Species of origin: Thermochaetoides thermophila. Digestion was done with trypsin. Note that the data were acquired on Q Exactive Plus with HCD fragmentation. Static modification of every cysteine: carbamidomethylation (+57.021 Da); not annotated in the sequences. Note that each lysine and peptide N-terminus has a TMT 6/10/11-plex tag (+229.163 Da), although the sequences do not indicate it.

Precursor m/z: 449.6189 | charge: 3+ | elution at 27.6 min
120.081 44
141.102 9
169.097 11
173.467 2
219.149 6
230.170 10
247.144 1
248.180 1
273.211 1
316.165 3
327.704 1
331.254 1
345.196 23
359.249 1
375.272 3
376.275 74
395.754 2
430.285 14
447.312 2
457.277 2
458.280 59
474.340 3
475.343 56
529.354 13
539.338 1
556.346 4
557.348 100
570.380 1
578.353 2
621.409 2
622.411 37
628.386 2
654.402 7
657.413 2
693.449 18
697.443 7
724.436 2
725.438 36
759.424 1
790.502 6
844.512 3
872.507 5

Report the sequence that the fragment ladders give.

The neutral mass of the precursor (m/z 449.6189, 3+) is 1345.835 Da.

y series | from C-terminus | start H2O + H+ (19.018):
y1 376.275: +357.257 = K(+229.16)
y2 475.343: +99.068 = V
y3 622.411: +147.068 = F
y4 693.449: +71.038 = A
y5 790.502: +97.053 = P
MH+ - last y ion: 556.34 = an unread stretch

b series, reading in from the N-terminus, initial value a proton (1.007):
b1 345.196: +344.189 = D with the terminal +229.16
b2 458.280: +113.084 = L/I
b3 557.348: +99.068 = V
b4 654.402: +97.054 = P
b5 725.438: +71.036 = A
b6 872.507: +147.069 = F
Spacing between the final b ion and MH+ minus water: 456.32 = maybe K(+229.16) + V; order not shown

This spectrum was matched to DLVPAFVK, which has a computed mass of 1345.838 Da. Caveat: nothing in these steps tells L from I.

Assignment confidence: high, 99%
Explained peaks:
120.081	F immonium
141.102	PA-CO internal
169.097	PA internal
219.149	FV-CO internal
230.170	whole tag
247.144	FV internal
316.165	PAF internal
345.196	b1
359.249	y1-NH3
376.275	y1
395.754	y5^2
430.285	a2
458.280	b2
475.343	y2
529.354	a3
539.338	b3-H2O
557.348	b3
622.411	y3
654.402	b4
693.449	y4
697.443	a5
725.438	b5
790.502	y5
844.512	a6
872.507	b6